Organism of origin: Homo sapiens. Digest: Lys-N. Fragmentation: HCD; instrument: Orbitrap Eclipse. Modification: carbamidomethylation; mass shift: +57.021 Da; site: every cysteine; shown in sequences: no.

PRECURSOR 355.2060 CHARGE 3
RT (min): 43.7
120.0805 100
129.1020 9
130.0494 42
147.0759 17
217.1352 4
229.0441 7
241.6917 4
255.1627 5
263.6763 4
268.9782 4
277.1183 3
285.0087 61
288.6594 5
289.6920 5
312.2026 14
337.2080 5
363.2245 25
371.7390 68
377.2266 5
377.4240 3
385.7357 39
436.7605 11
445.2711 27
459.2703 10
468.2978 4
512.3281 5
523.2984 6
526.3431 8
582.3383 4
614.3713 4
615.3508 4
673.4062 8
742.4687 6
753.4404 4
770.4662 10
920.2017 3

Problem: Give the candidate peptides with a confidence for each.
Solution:
* KLRQPFFQ - near certain, 99%

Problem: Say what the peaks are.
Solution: 120.0805 F immonium, 130.0494 y1-NH3, 147.0759 y1, 255.1627 b4-NH3++, 263.6763 b4++, 277.1183 y2-NH3, 312.2026 b5++, 377.2266 b6-NH3++, 385.7357 b6++, 459.2703 b7++, 526.3431 b4, 742.4687 a6, 753.4404 b6-NH3, 770.4662 b6

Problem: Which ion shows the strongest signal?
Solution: The ion F immonium accounts for m/z 120.0805: the immonium ion of phenylalanine.

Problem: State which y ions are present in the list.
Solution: y1.

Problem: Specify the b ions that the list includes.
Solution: b4, b5, b6 and b7.

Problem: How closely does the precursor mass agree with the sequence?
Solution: The mass error is -1.2 ppm, as the calculated m/z is 355.2064.